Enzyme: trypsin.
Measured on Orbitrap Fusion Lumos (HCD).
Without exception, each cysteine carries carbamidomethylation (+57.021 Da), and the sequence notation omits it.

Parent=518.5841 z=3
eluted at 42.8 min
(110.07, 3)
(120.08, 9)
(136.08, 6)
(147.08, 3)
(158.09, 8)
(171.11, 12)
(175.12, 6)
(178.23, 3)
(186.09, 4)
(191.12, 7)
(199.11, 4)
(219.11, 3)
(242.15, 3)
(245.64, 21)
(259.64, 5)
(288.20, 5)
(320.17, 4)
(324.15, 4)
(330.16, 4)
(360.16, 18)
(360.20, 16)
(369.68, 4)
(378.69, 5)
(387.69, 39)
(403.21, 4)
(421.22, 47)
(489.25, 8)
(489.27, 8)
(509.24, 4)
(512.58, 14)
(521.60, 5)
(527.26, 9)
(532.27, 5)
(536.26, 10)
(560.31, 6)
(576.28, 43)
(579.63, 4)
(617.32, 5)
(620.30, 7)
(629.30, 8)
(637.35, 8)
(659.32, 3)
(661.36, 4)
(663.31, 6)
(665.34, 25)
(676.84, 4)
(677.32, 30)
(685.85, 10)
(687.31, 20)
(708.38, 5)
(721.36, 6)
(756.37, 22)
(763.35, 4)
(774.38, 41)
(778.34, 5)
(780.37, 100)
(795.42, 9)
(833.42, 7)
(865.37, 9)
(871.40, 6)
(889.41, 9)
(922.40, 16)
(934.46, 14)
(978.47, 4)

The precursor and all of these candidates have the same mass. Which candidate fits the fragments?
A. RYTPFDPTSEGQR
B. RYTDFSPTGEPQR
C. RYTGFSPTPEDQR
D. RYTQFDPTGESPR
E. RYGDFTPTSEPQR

A fits best. Count the b and y ions that match: 13 for A, 3 for B, 3 for C, 3 for D and 2 for E.

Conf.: very strong
Explained peaks:
- 120.08: imm(F)
- 136.08: imm(Y)
- 158.09: y1-NH3
- 175.12: y1
- 186.09: internal GQ
- 199.11: internal TP
- 259.64: b4^2
- 320.17: b2
- 330.16: y6-H2O^2
- 360.16: internal PFD
- 360.20: y3
- 378.69: y7-H2O^2
- 387.69: y7^2
- 403.21: b3-H2O
- 421.22: b3
- 509.24: internal YTPF
- 512.58: p-H2O^3
- 576.28: y5
- 637.35: a5
- 665.34: b5
- 677.32: y6
- 756.37: y7-H2O
- 763.35: b6-NH3
- 774.38: y7
- 780.37: b6
- 871.40: y8-H2O
- 889.41: y8
- 978.47: b8
Likely also present: LGSDMEDLR (2+), giving b2 171.11, y2 288.20, y4 532.27, y5 663.31, y6 778.34, y7 865.37, y8 922.40